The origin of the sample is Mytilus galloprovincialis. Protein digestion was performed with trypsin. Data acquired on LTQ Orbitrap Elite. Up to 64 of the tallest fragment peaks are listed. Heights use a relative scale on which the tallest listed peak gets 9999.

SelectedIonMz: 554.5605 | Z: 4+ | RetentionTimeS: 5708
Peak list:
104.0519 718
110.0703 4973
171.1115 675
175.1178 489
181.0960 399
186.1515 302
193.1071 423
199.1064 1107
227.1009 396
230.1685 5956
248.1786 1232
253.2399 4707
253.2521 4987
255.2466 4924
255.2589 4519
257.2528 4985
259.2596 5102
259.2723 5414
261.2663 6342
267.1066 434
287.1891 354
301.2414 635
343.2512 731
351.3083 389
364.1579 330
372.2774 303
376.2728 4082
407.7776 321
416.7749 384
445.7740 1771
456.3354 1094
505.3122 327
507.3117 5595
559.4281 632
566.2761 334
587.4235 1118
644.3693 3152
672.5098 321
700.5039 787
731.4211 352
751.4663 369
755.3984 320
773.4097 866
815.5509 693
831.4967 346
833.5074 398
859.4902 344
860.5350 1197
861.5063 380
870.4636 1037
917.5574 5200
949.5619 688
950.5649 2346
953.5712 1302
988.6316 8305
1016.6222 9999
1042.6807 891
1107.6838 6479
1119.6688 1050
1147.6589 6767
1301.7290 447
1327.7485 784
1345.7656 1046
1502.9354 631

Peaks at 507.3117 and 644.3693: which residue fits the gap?
The two peaks differ by 137.0576; this matches histidine (H), residue mass 137.0589.

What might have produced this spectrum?
(+229.16)-K(+229.16)LC(+57.02)GVMPTPEHMK(+229.16)
Conf.: 99%

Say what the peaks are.
m/z 104.0519: M immonium
m/z 110.0703: H immonium
m/z 230.1685: cleaved tag
m/z 364.1579: int(PEH)
m/z 376.2728: y1
m/z 507.3117: y2
m/z 559.4281: a1
m/z 587.4235: b1
m/z 644.3693: y3
m/z 672.5098: a2
m/z 700.5039: b2
m/z 755.3984: y4-H2O
m/z 773.4097: y4
m/z 860.5350: b3
m/z 870.4636: y5
m/z 917.5574: b4
m/z 988.6316: a5
m/z 1016.6222: b5
m/z 1119.6688: a6
m/z 1147.6589: b6
m/z 1327.7485: b8-H2O
m/z 1345.7656: b8

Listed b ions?
b1, b2, b3, b4, b5, b6 and b8.

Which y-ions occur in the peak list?
y1, y2, y3, y4 and y5.